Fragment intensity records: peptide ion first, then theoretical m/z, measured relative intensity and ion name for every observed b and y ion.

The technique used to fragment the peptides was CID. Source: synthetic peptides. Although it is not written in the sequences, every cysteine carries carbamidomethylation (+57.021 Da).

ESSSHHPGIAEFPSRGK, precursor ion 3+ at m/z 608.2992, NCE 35
m=204.1343 h=13 (y2)
m=217.0819 h=2 (b2)
m=272.6637 h=8 (y5++)
m=346.1979 h=21 (y6++)
m=360.2354 h=1 (y3)
m=410.1726 h=9 (b8++)
m=446.2378 h=13 (y8++)
m=447.2674 h=9 (y4)
m=466.7147 h=15 (b9++)
m=502.7798 h=21 (y9++)
m=528.2049 h=6 (b5)
m=531.2905 h=5 (y10++)
m=544.3202 h=100 (y5)
m=566.7545 h=42 (b11++)
m=579.8170 h=94 (y11++)
m=640.2888 h=39 (b12++)
m=648.3464 h=35 (y12++)
m=665.2638 h=13 (b6)
m=688.8151 h=4 (b13++)
m=691.3886 h=37 (y6)
m=716.8759 h=8 (y13++)
m=732.3311 h=1 (b14++)
m=760.3918 h=9 (y14++)
m=762.3165 h=1 (b7)
m=803.9079 h=22 (y15++)
m=810.3817 h=51 (b15++)
m=819.3380 h=1 (b8)
m=820.4312 h=23 (y7)
m=838.8924 h=16 (b16++)
m=847.4239 h=11 (y16++)
m=891.4683 h=18 (y8)
m=932.4221 h=3 (b9)
m=1003.4592 h=2 (b10)
m=1004.5524 h=4 (y9)
m=1061.5739 h=2 (y10)
m=1132.5018 h=3 (b11)
m=1158.6266 h=2 (y11)
m=1279.5702 h=1 (b12)

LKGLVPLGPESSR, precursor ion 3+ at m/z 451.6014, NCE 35
m=242.1863 h=2 (b2)
m=262.1510 h=2 (y2)
m=288.1428 h=75 (y5++)
m=304.7101 h=15 (b6++)
m=316.6536 h=46 (y6++)
m=349.1830 h=9 (y3)
m=361.2522 h=12 (b7++)
m=389.7629 h=36 (b8++)
m=412.2918 h=9 (b4)
m=421.7220 h=100 (y8++)
m=438.2893 h=2 (b9++)
m=471.2562 h=16 (y9++)
m=478.2256 h=8 (y4)
m=502.8106 h=3 (b10++)
m=511.3603 h=37 (b5)
m=546.3266 h=1 (b11++)
m=556.3090 h=3 (y11++)
m=575.2784 h=31 (y5)
m=608.4130 h=5 (b6)
m=620.3564 h=2 (y12++)
m=632.2998 h=29 (y6)
m=721.4971 h=25 (b7)
m=745.3839 h=3 (y7)
m=778.5186 h=23 (b8)
m=842.4366 h=2 (y8)

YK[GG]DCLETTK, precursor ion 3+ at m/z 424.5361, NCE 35
m=136.0744 h=2 (Imm-Y)
m=147.1128 h=4 (y1)
m=175.1077 h=2 (y3++)
m=239.6290 h=2 (y4++)
m=248.1605 h=3 (y2)
m=261.1214 h=2 (b3++)
m=296.1711 h=10 (y5++)
m=341.1367 h=14 (b4++)
m=349.2082 h=43 (y3)
m=376.1864 h=8 (y6++)
m=397.6787 h=32 (b5++)
m=406.2085 h=53 (b2)
m=433.6998 h=3 (y7++)
m=462.2000 h=24 (b6++)
m=478.2508 h=100 (y4)
m=512.7239 h=5 (b7++)
m=521.2354 h=5 (b3)
m=554.7688 h=6 (y8++)
m=563.2477 h=3 (b8++)
m=591.3348 h=14 (y5)
m=681.2661 h=20 (b4)
m=794.3502 h=6 (b5)

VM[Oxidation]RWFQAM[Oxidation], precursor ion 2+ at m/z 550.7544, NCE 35
m=166.0532 h=42 (y1)
m=237.0903 h=49 (y2)
m=247.1111 h=8 (b2)
m=295.1494 h=5 (b4++)
m=365.1489 h=28 (y3)
m=368.6836 h=3 (b5++)
m=403.2122 h=32 (b3)
m=427.7025 h=3 (y6++)
m=432.7129 h=5 (b6++)
m=468.2314 h=35 (b7++)
m=501.2202 h=26 (y7++)
m=512.2173 h=34 (y4)
m=589.2915 h=35 (b4)
m=698.2966 h=18 (y5)
m=736.3599 h=66 (b5)
m=854.3978 h=31 (y6)
m=864.4185 h=100 (b6)
m=935.4556 h=100 (b7)
m=1001.4332 h=3 (y7)

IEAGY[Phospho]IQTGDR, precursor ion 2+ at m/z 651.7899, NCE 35
m=243.1339 h=24 (b2)
m=290.1459 h=2 (y2)
m=314.1711 h=10 (b3)
m=347.1674 h=13 (y3)
m=371.1925 h=2 (b4)
m=448.2150 h=24 (y4)
m=466.6973 h=2 (y7++)
m=495.2080 h=3 (y8++)
m=530.7266 h=100 (y9++)
m=576.2736 h=23 (y5)
m=595.2479 h=12 (y10++)
m=614.2222 h=22 (b5)
m=689.3577 h=33 (y6)
m=727.3062 h=12 (b6)
m=855.3648 h=13 (b7)
m=932.3873 h=12 (y7)
m=956.4125 h=6 (b8)
m=989.4088 h=42 (y8)
m=1013.4340 h=1 (b9)
m=1060.4459 h=94 (y9)
m=1128.4609 h=5 (b10)
m=1189.4885 h=1 (y10)

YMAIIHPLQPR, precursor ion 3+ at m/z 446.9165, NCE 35
m=295.1111 h=9 (b2)
m=305.6872 h=2 (y5++)
m=366.1482 h=2 (b3)
m=374.2166 h=2 (y6++)
m=430.7587 h=6 (y7++)
m=487.3007 h=4 (y8++)
m=522.8193 h=100 (y9++)
m=588.3395 h=10 (y10++)
m=610.3671 h=3 (y5)

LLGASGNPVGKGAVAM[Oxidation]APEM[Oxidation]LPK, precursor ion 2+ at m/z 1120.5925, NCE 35
m=730.3804 h=67 (y6)
m=801.4175 h=33 (y7)
m=809.4516 h=33 (b9)
m=943.4791 h=33 (y19++)
m=948.4529 h=17 (y8)
m=994.5680 h=50 (b11)
m=999.0134 h=33 (b21++)
m=1007.5084 h=67 (y21++)
m=1019.4900 h=67 (y9)
m=1051.5895 h=17 (b12)
m=1221.6949 h=67 (b14)
m=1246.6171 h=100 (y12)
m=1292.7321 h=33 (b15)
m=1431.7334 h=50 (y14)
m=1439.7675 h=33 (b16)
m=1510.8046 h=50 (b17)
m=1627.8546 h=50 (y16)

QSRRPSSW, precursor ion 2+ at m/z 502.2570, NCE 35
m=205.0972 h=22 (y1)
m=264.6537 h=6 (b4++)
m=292.1292 h=33 (y2)
m=356.6961 h=22 (b6++)
m=372.1990 h=11 (b3)
m=379.1612 h=6 (y3)
m=394.7117 h=17 (y6++)
m=400.2121 h=100 (b7++)
m=438.2278 h=17 (y7++)
m=476.2140 h=89 (y4)
m=528.3001 h=28 (b4)
m=632.3151 h=22 (y5)
m=875.4482 h=17 (y7)

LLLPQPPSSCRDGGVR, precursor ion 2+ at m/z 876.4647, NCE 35
m=331.2088 h=2 (y3)
m=340.2595 h=2 (b3)
m=388.2303 h=62 (y4)
m=437.3122 h=1 (b4)
m=497.2302 h=1 (y9++)
m=503.2572 h=7 (y5)
m=545.7565 h=2 (y10++)
m=565.3708 h=2 (b5)
m=594.2830 h=27 (y11++)
m=625.3397 h=1 (b11++)
m=658.3122 h=1 (y12++)
m=659.3583 h=2 (y6)
m=662.4236 h=4 (b6)
m=682.8532 h=4 (b12++)
m=706.8386 h=69 (y13++)
m=711.3639 h=6 (b13++)
m=739.8746 h=2 (b14++)
m=759.4763 h=4 (b7)
m=763.3806 h=20 (y14++)
m=789.4089 h=5 (b15++)
m=819.3890 h=6 (y7)
m=846.5084 h=22 (b8)
m=906.4210 h=2 (y8)
m=933.5404 h=1 (b9)
m=993.4531 h=2 (y9)
m=1090.5059 h=2 (y10)
m=1093.5710 h=2 (b10)
m=1187.5586 h=6 (y11)
m=1249.6721 h=5 (b11)
m=1364.6991 h=100 (b12)
m=1412.6699 h=5 (y13)
m=1577.8104 h=15 (b15)

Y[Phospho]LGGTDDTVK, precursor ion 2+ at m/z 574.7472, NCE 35
m=339.6689 h=6 (y6++)
m=347.2289 h=3 (y3)
m=357.1210 h=20 (b2)
m=414.1425 h=4 (b3)
m=453.2324 h=2 (y9++)
m=462.2558 h=3 (y4)
m=471.1639 h=2 (b4)
m=678.3304 h=6 (y6)
m=687.2385 h=1 (b6)
m=735.3519 h=9 (y7)
m=792.3734 h=100 (y8)
m=802.2655 h=2 (b7)
m=903.3132 h=1 (b8)
m=905.4575 h=2 (y9)
m=1002.3816 h=4 (b9)

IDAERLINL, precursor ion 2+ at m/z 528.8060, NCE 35
m=229.1183 h=27 (b2)
m=246.1448 h=41 (y2)
m=300.1554 h=3 (b3)
m=359.2289 h=8 (y3)
m=406.2372 h=4 (b7++)
m=414.7505 h=4 (y7++)
m=429.1980 h=3 (b4)
m=463.2587 h=57 (b8++)
m=472.3130 h=7 (y4)
m=585.2991 h=6 (b5)
m=628.4141 h=6 (y5)
m=698.3832 h=21 (b6)
m=757.4567 h=6 (y6)
m=811.4672 h=100 (b7)
m=828.4938 h=31 (y7)
m=925.5101 h=18 (b8)
m=943.5208 h=8 (y8)